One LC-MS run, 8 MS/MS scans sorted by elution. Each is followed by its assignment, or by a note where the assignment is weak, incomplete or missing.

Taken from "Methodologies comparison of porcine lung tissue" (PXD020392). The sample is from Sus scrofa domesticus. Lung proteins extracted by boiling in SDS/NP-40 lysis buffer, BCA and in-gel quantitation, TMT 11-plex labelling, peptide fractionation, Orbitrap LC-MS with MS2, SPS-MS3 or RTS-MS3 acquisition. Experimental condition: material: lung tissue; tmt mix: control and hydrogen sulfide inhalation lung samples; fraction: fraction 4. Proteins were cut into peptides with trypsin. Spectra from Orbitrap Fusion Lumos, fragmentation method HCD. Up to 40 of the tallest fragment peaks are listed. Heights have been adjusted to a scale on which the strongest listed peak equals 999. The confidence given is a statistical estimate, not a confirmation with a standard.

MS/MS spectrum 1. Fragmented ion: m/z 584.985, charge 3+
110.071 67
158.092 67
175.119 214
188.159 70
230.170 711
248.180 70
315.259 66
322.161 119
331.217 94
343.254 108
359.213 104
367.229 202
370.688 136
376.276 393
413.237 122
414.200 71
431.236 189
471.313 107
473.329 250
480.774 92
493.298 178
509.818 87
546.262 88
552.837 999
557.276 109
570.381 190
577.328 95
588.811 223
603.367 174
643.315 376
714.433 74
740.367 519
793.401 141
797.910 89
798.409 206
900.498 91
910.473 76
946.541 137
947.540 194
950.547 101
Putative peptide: (+229.16)-EEK(+229.16)DSEITSTR (0.90)
Matched intensity: 24%
Residues the ladder does not order: E2-D4, S5-E6, I7-T10
Ion assignments: 230.17 -> tag ion | 588.81 -> b6++ | 175.12 -> y1 | 793.40 -> y7 | 359.21 -> b1 | 577.33 -> y5 | 331.22 -> a1 | 480.77 -> b4++ | 158.09 -> y1-NH3

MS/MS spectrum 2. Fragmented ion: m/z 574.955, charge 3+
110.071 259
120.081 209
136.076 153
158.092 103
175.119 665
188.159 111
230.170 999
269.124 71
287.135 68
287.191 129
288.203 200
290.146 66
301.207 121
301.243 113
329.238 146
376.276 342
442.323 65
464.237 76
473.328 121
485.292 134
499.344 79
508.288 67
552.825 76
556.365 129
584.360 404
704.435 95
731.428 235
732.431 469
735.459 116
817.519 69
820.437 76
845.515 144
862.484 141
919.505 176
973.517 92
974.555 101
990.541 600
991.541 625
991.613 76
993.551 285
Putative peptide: (+229.16)-DESTNVDM(+15.99)ALVQR (0.60)
Ion assignments: 230.17 -> tag ion | 175.12 -> y1 | 158.09 -> y1-NH3

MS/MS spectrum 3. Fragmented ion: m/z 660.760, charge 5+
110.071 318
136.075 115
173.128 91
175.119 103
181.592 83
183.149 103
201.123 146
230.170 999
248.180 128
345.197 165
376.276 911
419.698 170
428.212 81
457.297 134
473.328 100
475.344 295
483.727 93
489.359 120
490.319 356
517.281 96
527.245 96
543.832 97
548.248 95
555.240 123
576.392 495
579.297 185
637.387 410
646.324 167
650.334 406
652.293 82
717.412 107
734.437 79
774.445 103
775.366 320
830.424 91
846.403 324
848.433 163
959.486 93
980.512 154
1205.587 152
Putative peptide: (+229.16)-SEAEEAITSFNGHK(+229.16)PPGSSEPITVK(+229.16) (0.90)
Matched intensity: 51%
Residues the ladder does not order: S1-A3, T8-K14, P15-I22
Ion assignments: 230.17 -> tag ion | 376.28 -> y1 | 576.39 -> y3 | 846.40 -> b6 | 775.37 -> b5 | 110.07 -> H immonium | 475.34 -> y2 | 646.32 -> b4 | 980.51 -> b14++ | 555.24 -> internal PPGSSE | 517.28 -> b3 | 959.49 -> b7
Likely also present: (+229.16)-DFSAPTLEDHFNK(+229.16)/3 at m/z 660.35, with 490.32 -> y2 | 579.30 -> b3 | 637.39 -> y3 | 650.33 -> b4 | 774.45 -> y4 | 848.43 -> b6 | 1205.59 -> b9

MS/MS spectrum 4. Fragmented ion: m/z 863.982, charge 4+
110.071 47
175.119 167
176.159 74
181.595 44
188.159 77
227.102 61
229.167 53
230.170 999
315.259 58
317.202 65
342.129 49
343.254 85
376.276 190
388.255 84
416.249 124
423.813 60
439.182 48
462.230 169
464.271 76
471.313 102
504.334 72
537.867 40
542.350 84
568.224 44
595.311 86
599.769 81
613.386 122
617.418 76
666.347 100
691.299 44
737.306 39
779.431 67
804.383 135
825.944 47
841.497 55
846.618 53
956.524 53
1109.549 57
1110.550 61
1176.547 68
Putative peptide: (+229.16)-WPPEDEVSK(+229.16)PEAPEDVDLDLK(+229.16)K(+229.16) (0.60)
Ion assignments: 230.17 -> tag ion | 376.28 -> y1 | 416.25 -> b1 | 388.26 -> a1 | 423.81 -> y3++ | 846.62 -> y3 | 537.87 -> y5++

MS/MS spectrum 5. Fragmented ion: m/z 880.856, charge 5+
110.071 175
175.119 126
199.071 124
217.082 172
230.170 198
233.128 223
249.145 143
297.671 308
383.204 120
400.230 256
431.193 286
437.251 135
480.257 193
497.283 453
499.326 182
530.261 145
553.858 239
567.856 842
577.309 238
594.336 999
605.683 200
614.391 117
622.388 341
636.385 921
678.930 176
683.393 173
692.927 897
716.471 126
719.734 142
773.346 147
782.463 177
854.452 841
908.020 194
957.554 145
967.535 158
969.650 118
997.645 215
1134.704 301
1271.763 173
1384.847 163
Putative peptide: (+229.16)-EK(+229.16)PAIHHIPGFEVQDTSGILEESEDTDLPYPPPQR (0.90)
Matched intensity: 85%
Residues the ladder does not order: E1-K2, P3-I5, P9-E12, Q14-D15, T16-D27, P29-Y30, P33-Q34
Ion assignments: 594.34 -> y5 | 636.39 -> b7++ | 692.93 -> b8++ | 567.86 -> b6++ | 854.45 -> y7 | 497.28 -> y4 | 297.67 -> y5++ | 1134.70 -> b6 | 431.19 -> internal PGFE | 400.23 -> y3 | 577.31 -> y5-NH3 | 997.65 -> b5 | 605.68 -> b12+++ | 230.17 -> tag ion | 908.02 -> b12++ | 480.26 -> y4-NH3 | 499.33 -> b5++ | 110.07 -> H immonium | 1271.76 -> b7 | 217.08 -> internal DT | 1384.85 -> b8 | 967.54 -> y8 | 957.55 -> b13++ | 530.26 -> internal PGFEV | 249.15 -> y4++ | 719.73 -> b15+++ | 175.12 -> y1 | 716.47 -> b2 | 199.07 -> internal DT-H2O | 383.20 -> y3-NH3 | 969.65 -> a5

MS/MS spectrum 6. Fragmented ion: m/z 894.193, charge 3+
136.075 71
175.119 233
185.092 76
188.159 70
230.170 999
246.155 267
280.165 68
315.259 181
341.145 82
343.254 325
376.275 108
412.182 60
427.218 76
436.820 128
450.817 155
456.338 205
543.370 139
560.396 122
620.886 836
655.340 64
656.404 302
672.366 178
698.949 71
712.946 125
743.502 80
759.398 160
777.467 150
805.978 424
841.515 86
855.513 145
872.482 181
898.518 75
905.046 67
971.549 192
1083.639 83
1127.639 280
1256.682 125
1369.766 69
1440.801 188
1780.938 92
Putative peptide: (+229.16)-LLSK(+229.16)PQDALEGVVLSPSLEAR (0.99)
Matched intensity: 87%
Residues the ladder does not order: P5-D7, P16-E19
Ion assignments: 230.17 -> tag ion | 620.89 -> b7++ | 805.98 -> b11++ | 343.25 -> b1 | 656.40 -> b8++ | 1127.64 -> y11 | 246.16 -> y2 | 175.12 -> y1 | 456.34 -> b2 | 971.55 -> y9 | 1440.80 -> y14 | 315.26 -> a1 | 872.48 -> y8 | 672.37 -> y6 | 759.40 -> y7 | 450.82 -> b4++ | 777.47 -> b10++ | 855.51 -> b12++ | 543.37 -> b3 | 1256.68 -> y12 | 712.95 -> b9++ | 1780.94 -> y17 | 341.15 -> internal PQD | 427.22 -> internal PSLE | 185.09 -> internal SP | 1369.77 -> y13 | 905.05 -> b13++ | 655.34 -> y6-NH3 | 412.18 -> internal PQDA

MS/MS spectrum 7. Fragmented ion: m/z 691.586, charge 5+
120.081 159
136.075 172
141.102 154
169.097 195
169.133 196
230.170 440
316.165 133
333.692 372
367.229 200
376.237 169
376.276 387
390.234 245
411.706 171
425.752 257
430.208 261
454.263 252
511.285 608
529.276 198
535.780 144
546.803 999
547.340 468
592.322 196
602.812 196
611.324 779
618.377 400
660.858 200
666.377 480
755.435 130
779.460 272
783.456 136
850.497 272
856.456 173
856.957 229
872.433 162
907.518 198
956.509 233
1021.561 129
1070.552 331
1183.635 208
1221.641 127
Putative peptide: (+229.16)-HIADLAGNAEVILPVPAFNVINGGSHAGNK(+229.16) (0.99)
Matched intensity: 91%
Residues the ladder does not order: I2-D4, I12-V15, P16-V20, G23-S25, G28-N29
Ion assignments: 546.80 -> b9++ | 611.32 -> b10++ | 511.29 -> b8++ | 666.38 -> b4 | 547.34 -> y3 | 230.17 -> tag ion | 618.38 -> y4 | 376.28 -> y1 | 333.69 -> b4++ | 1070.55 -> y9 | 779.46 -> b5 | 850.50 -> b6 | 430.21 -> internal PAFN | 425.75 -> b6++ | 454.26 -> b7++ | 390.23 -> b5++ | 956.51 -> y8 | 856.96 -> y15++ isotope | 1183.64 -> y10 | 367.23 -> b1 | 660.86 -> b11++ | 529.28 -> internal PAFNV | 907.52 -> b7 | 592.32 -> y10++ | 602.81 -> b10-NH3++ | 169.10 -> internal PA | 856.46 -> y15++ | 120.08 -> F immonium | 141.10 -> internal PA-CO | 535.78 -> y9++ | 316.17 -> internal PAF | 755.44 -> y5 | 1021.56 -> b8 | 1221.64 -> b10

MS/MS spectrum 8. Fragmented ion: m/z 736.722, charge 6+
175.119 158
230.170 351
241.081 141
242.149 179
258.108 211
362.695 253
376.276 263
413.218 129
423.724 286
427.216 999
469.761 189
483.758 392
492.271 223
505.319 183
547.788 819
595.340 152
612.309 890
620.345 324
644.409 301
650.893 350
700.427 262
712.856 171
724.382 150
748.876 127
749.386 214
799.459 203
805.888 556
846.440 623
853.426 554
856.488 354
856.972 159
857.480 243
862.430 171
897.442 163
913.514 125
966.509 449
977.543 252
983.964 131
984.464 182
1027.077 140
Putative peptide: (+229.16)-LHDEEIQELQAQIQEQHVQIDM(+15.99)DVSK(+229.16)PDLTAALR (0.90)
Matched intensity: 57%
Residues the ladder does not order: L1-D3, L9-D23, S25-K26, P27-D28, L29-L33
Ion assignments: 427.22 -> b5++ | 612.31 -> b8++ | 547.79 -> b7++ | 853.43 -> b5 | 966.51 -> b6 | 483.76 -> b6++ | 856.49 -> y8 | 230.17 -> tag ion | 650.89 -> y10++ | 644.41 -> y6 | 700.43 -> y11++ | 362.70 -> b4++ | 258.11 -> internal QE | 242.15 -> internal IQ | 175.12 -> y1 | 595.34 -> b3 | 724.38 -> b4